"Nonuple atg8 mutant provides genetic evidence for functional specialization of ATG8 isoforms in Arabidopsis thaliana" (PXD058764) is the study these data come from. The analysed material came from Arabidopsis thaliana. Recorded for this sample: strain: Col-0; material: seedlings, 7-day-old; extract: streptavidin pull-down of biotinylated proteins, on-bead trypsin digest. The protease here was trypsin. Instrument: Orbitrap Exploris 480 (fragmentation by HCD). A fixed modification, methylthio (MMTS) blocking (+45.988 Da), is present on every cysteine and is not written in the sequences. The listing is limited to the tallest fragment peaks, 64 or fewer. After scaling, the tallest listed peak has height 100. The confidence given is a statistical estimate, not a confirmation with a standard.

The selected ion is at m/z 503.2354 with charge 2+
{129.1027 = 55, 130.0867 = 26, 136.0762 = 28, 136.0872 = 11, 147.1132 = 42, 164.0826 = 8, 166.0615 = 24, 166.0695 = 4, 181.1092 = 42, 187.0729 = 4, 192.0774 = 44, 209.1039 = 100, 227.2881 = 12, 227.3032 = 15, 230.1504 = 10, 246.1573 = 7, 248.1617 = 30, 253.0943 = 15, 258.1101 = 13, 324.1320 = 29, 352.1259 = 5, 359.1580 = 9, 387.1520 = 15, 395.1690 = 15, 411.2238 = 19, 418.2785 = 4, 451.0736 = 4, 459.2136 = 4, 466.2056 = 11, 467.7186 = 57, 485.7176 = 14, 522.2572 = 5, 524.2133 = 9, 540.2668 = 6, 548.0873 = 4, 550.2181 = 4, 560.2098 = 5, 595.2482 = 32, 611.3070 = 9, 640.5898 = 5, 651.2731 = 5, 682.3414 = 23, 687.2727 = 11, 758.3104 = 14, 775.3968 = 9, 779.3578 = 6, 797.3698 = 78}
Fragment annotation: 147.1132 [y1], 248.1617 [y2], 411.2238 [y3], 540.2668 [y4], 611.3070 [y5], 682.3414 [y6], 797.3698 [y7], 467.7186 [y8++], 209.1039 [b2], 324.1320 [b3], 395.1690 [b4], 466.2056 [b5], 595.2482 [b6], 758.3104 [b7], 129.1027 [y1-H2O], 130.0867 [y1-NH3], 230.1504 [y2-H2O], 522.2572 [y4-H2O], 779.3578 [y7-H2O], 181.1092 [a2], 187.0729 [internal DA], 253.0943 [internal HD], 258.1101 [internal DAA], 387.1520 [internal DAAE], 136.0762 [imm Y]
Best candidate: AHDAAEYTK
Match probability: 99%
Elemental formula: C43H64N12O16
Calculated mass: 1004.4563 Da
Error: -0.1 ppm
Explained intensity: 76%
Backbone bonds with an ion: 8 of 8
Precursor neutral mass: 1004.456 Da
Order taken from the database: none